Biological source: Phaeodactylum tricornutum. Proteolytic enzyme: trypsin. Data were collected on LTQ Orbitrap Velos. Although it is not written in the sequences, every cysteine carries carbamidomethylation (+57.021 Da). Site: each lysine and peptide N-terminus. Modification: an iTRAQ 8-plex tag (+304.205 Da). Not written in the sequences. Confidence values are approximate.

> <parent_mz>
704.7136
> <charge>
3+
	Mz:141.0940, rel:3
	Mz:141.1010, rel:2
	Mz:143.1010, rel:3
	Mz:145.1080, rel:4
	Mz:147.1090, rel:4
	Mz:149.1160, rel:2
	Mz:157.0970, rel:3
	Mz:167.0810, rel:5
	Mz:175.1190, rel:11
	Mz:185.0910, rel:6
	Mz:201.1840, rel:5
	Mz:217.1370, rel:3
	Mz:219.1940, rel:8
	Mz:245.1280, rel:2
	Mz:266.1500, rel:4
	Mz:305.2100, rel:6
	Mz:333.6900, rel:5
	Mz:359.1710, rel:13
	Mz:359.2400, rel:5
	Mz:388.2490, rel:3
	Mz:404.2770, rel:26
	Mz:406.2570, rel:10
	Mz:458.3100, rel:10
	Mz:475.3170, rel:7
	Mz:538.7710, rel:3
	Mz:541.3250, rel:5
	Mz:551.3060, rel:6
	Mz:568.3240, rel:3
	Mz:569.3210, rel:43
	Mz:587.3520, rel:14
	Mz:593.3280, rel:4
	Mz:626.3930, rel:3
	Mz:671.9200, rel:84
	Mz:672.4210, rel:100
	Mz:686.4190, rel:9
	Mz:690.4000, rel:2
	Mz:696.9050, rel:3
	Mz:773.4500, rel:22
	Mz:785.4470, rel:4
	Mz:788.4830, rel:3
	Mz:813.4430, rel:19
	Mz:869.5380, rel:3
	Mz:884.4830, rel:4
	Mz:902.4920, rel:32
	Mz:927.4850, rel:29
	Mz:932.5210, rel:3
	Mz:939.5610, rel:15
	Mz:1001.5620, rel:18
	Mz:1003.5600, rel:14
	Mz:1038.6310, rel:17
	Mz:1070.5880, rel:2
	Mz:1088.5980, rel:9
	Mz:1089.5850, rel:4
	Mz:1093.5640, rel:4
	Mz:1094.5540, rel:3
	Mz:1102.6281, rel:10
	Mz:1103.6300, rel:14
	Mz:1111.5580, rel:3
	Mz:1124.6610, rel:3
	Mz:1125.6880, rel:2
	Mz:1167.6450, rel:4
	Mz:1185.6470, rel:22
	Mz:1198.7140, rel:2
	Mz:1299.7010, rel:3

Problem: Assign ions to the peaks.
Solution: 157.0970 = int PS-28, 167.0810 = int PS-18, 175.1190 = y_1, 185.0910 = int PS, 245.1280 = int PF, 305.2100 = intact tag, 359.1710 = int PFN, 359.2400 = y_3, 406.2570 = b_1, 458.3100 = y_4, 541.3250 = a_2, 551.3060 = b_2-18, 569.3210 = b_2, 587.3520 = y_5, 593.3280 = y_11^2, 686.4190 = y_6, 773.4500 = y_7, 785.4470 = a_4, 813.4430 = b_4, 884.4830 = y_8-18, 902.4920 = y_8, 927.4850 = b_5, 1001.5620 = y_9, 1070.5880 = y_10-18, 1088.5980 = y_10, 1093.5640 = b_7-18, 1094.5540 = b_7-17, 1167.6450 = y_11-18, 1185.6470 = y_11, 1299.7010 = y_12

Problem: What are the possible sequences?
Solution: TYPFNPSVESVQ(deam)VALR
Posterior probability: 99%
Close rivals: none close

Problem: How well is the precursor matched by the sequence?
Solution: The calculated m/z comes out at 704.7141, for an error of -0.8 ppm.

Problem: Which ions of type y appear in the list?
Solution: y1, y3, y4, y5, y6, y7, y8, y9, y10, y11 and y12.